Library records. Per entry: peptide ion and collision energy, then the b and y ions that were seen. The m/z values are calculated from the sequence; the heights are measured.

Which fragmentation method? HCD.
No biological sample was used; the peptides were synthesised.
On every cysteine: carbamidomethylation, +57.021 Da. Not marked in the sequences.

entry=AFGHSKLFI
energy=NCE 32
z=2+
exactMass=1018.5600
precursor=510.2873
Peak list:
132.102(63) <y1>|219.113(44) <b2>|
276.134(10) <b3>|279.170(100) <y2>|
371.206(13) <b7^2>|372.724(59) <y6^2>|
401.235(72) <y7^2>|413.193(32) <b4>|
444.740(42) <b8^2>|474.769(44) <y8^2>|
500.225(36) <b5>|520.349(21) <y4>|
607.381(49) <y5>|628.320(49) <b6>|
741.404(87) <b7>|744.440(19) <y6>|
801.462(52) <y7>|888.473(32) <b8>

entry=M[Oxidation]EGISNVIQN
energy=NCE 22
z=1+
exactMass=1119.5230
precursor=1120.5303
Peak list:
447.191(17) <b4>|534.223(7) <b5>|
587.315(8) <y5>|648.266(12) <b6>|
674.347(18) <y6>|747.334(100) <b7>|
844.452(12) <y8>|860.418(82) <b8>|
988.477(40) <b9>

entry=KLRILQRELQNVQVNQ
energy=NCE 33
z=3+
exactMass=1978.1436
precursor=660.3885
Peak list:
147.076(52) <y1>|261.119(37) <y2>|
360.188(4) <y3>|398.287(3) <b3>|
454.811(1) <b7^2>|519.333(3) <b8^2>|
575.875(4) <b9^2>|587.315(1) <y5>|
639.904(14) <b10^2>|696.925(59) <b11^2>|
746.460(38) <b12^2>|810.489(100) <b13^2>|
860.023(21) <b14^2>|917.044(24) <b15^2>

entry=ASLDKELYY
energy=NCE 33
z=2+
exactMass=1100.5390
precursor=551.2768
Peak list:
159.076(22) <b2>|182.081(100) <y1>|
258.145(1) <b5^2>|272.160(1) <b3>|
345.145(29) <y2>|387.187(9) <b4>|
472.242(1) <y7^2>|515.282(9) <b5>|
644.325(34) <b6>|715.366(8) <y5>|
757.409(52) <b7>|830.393(22) <y6>|
920.472(19) <b8>|943.477(11) <y7>|
1030.509(5) <y8>

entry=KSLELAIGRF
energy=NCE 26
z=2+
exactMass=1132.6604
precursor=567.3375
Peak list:
166.086(16) <y1>|216.134(11) <b2>|
322.187(2) <y2>|329.218(6) <b3>|
379.209(28) <y3>|458.261(12) <b4>|
484.798(19) <b9^2>|492.293(19) <y4>|
563.330(44) <y5>|571.345(14) <b5>|
642.382(16) <b6>|676.414(42) <y6>|
755.466(11) <b7>|805.457(30) <y7>|
918.541(44) <y8>|1005.573(100) <y9>

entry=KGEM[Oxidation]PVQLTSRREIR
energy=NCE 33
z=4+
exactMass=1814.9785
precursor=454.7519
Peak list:
175.119(24) <y1>|186.124(3) <b2>|
231.604(5) <b4^2>|287.177(8) <y4^2>|
288.203(30) <y2>|315.166(8) <b3>|
344.209(3) <y8^3>|386.895(8) <y9^3>|
408.744(3) <y6^2>|417.246(8) <y3>|
452.269(100) <y11^3>|459.267(16) <y7^2>|
462.202(32) <b4>|501.280(24) <y12^3>|
515.809(32) <y8^2>|544.295(11) <y13^3>|
559.254(5) <b5>|563.302(86) <y14^3>|
579.839(70) <y9^2>|622.327(3) <b11^2>|
629.373(14) <y10^2>|658.323(5) <b6>|
677.899(73) <y11^2>|751.417(5) <y12^2>

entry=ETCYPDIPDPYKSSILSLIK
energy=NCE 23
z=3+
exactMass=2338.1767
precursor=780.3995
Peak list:
231.098(3) <b2>|391.128(7) <b3>|
554.192(4) <b4>|624.882(6) <y11^2>|
730.922(18) <y13^2>|787.464(7) <y14^2>|
844.977(3) <y15^2>|893.503(100) <y16^2>|
975.035(13) <y17^2>|1055.050(8) <y18^2>|
1248.756(1) <y11>

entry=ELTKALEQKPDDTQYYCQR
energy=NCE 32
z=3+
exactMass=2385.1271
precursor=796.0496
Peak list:
175.119(8) <y1>|243.134(19) <b2>|
303.178(4) <y2>|344.182(3) <b3>|
463.208(13) <y3>|472.277(3) <b4>|
543.314(16) <b5>|626.271(28) <y4>|
656.398(6) <b6>|673.278(19) <y10^2>|
737.325(13) <y11^2>|785.440(5) <b7>|
789.335(37) <y5>|865.876(5) <y13^2>|
913.499(4) <b8>|917.393(16) <y6>|
922.418(12) <y14^2>|957.936(20) <y15^2>|
962.470(1) <b16^2>|1018.441(29) <y7>|
1021.984(8) <y16^2>|1041.594(4) <b9>|
1072.507(10) <y17^2>|1133.468(23) <y8>|
1248.495(14) <y9>|1345.548(100) <y10>|
1473.643(6) <y11>|1601.701(2) <y12>

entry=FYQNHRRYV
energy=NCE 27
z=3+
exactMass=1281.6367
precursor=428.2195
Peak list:
118.086(1) <y1>|311.139(2) <b2>|
365.709(2) <y5^2>|422.730(6) <y6^2>|
486.760(72) <y7^2>|568.291(100) <y8^2>

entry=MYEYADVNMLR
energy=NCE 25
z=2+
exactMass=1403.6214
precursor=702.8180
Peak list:
175.119(7) <y1>|288.203(5) <y2>|
295.111(60) <b2>|419.243(5) <y3>|
424.154(43) <b3>|533.286(22) <y4>|
587.217(5) <b4>|632.355(18) <y5>|
658.254(5) <b5>|747.382(42) <y6>|
818.419(67) <y7>|981.482(100) <y8>|
1110.525(100) <y9>|1273.588(18) <y10>

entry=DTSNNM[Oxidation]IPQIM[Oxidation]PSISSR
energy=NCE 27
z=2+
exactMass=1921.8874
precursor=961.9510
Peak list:
175.119(2) <y1>|262.151(3) <y2>|
349.183(12) <y3>|462.267(3) <y4>|
532.200(3) <b5>|566.295(6) <y10^2>|
622.837(1) <y11^2>|646.352(40) <y6>|
679.235(20) <b6>|792.319(14) <b7>|
793.387(18) <y7>|853.914(1) <y15^2>|
906.471(6) <y8>|1017.431(2) <b9>|
1034.530(2) <y9>|1130.515(3) <b10>|
1131.583(100) <y10>|1244.667(7) <y11>|
1277.550(2) <b11>|1391.702(1) <y12>

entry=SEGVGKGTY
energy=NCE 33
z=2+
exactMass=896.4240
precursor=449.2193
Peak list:
182.081(35) <y1>|217.082(100) <b2>|
274.103(47) <b3>|283.129(5) <y2>|
312.671(4) <y6^2>|340.150(3) <y3>|
468.245(25) <y4>|525.267(99) <y5>|
615.310(3) <b7>|624.335(15) <y6>|
681.357(94) <y7>|716.357(4) <b8>

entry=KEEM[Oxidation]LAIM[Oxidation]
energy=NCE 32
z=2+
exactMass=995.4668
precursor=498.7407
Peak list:
166.053(100) <y1>|258.145(2) <b2>|
267.615(1) <b4^2>|279.137(22) <y2>|
324.157(1) <b5^2>|350.174(2) <y3>|
359.676(2) <b6^2>|387.187(3) <b3>|
534.223(8) <b4>|647.307(12) <b5>|
718.344(20) <b6>|831.428(11) <b7>

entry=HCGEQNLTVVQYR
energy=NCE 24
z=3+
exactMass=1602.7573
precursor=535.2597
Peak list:
175.119(3) <y1>|283.158(7) <y4^2>|
298.097(2) <b2>|306.613(6) <b5^2>|
332.692(7) <y5^2>|338.182(6) <y2>|
355.118(8) <b3>|363.635(28) <b6^2>|
383.216(8) <y6^2>|420.177(17) <b7^2>|
439.758(2) <y7^2>|466.241(22) <y3>|
470.701(32) <b8^2>|484.161(11) <b4>|
565.309(64) <y4>|612.219(16) <b5>|
664.378(64) <y5>|726.262(78) <b6>|
765.425(100) <y6>|839.346(17) <b7>|
878.509(5) <y7>|940.394(9) <b8>|
992.552(2) <y8>|1039.463(3) <b9>